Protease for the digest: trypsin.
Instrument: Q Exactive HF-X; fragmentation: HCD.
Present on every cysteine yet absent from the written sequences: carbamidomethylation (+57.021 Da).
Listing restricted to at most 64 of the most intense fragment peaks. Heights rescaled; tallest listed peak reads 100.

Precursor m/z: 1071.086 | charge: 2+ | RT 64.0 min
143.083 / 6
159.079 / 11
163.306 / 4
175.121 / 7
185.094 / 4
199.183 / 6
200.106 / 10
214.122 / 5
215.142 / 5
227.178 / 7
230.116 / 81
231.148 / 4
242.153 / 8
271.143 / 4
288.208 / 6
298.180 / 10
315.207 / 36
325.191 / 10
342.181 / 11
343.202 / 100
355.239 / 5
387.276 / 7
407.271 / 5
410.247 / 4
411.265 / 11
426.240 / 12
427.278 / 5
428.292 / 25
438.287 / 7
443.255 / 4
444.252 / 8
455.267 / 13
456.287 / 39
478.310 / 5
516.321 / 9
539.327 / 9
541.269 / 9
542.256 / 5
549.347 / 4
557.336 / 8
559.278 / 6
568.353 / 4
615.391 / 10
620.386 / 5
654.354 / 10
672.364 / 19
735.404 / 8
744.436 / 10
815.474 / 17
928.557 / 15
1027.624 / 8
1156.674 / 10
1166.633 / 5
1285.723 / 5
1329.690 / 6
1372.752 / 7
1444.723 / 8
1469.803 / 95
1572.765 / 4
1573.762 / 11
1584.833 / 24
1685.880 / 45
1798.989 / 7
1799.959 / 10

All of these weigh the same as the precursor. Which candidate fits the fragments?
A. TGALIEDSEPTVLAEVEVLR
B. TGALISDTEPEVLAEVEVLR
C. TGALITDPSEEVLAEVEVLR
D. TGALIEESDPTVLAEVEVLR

(C)
Matched b and y ion counts: 14 for A, 15 for B, 22 for C and 14 for D.

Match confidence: 99%
Identified fragments: 175.121 y1, 288.208 y2, 387.276 y3, 516.321 y4, 615.391 y5, 744.436 y6, 815.474 y7, 928.557 y8, 1027.624 y9, 1156.674 y10, 1285.723 y11, 1372.752 y12, 1469.803 y13, 735.404 y13++, 1584.833 y14, 1685.880 y15, 159.079 b2, 230.116 b3, 343.202 b4, 456.287 b5, 557.336 b6, 672.364 b7, 325.191 b4-H2O, 539.327 b6-H2O, 654.354 b7-H2O, 315.207 a4, 428.292 a5, 185.094 int PS, 199.183 int LI-CO, 215.142 int IT, 227.178 int LI, 242.153 int GAL, 355.239 int GALI, 443.255 int LITD, 542.256 int PSEEV
Looks chimeric with: AAAQLLEDYDTTDIAAAFLK (2+), giving 143.083 b2, 214.122 b3, 342.181 b4, 407.271 y3, 455.267 b5, 478.310 y4, 549.347 y5, 568.353 b6, 620.386 y6, 1572.765 y14